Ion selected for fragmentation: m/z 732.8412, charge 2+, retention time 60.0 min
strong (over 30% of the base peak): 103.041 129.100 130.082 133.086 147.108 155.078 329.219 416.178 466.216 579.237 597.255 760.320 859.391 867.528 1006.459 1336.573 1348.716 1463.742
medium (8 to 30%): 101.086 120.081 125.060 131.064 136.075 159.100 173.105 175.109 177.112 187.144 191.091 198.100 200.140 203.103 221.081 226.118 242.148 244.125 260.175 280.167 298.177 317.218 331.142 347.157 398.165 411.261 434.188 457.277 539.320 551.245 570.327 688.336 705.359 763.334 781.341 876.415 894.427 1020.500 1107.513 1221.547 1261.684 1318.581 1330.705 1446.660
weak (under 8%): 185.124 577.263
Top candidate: KDNTFVYMC[Methylthio]GLK - 0.99
Modified residues: methylthio (MMTS) blocking on C9 | Precursor error: +4.6 ppm | Explained intensity: 26% | Cleavages seen: 10 of 11 | Neutral mass: 1463.668 Da | Residues whose order the peaks leave open: G10-L11
Peak assignments:
317.218	y3
466.216	y4
597.255	y5
760.320	y6
859.391	y7
1006.459	y8
1107.513	y9
1221.547	y10
1336.573	y11
705.359	b6
1318.581	b11
226.118	b2-H2O
688.336	b6-NH3
120.081	Imm-F
136.075	Imm-Y

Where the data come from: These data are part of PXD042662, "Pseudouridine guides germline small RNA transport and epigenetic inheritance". Taxonomy: Arabidopsis thaliana. Sample conditions: extract: anti-GFP immunoprecipitation. Proteins were cut into peptides with trypsin. For these measurements the instrument was Orbitrap Exploris 480.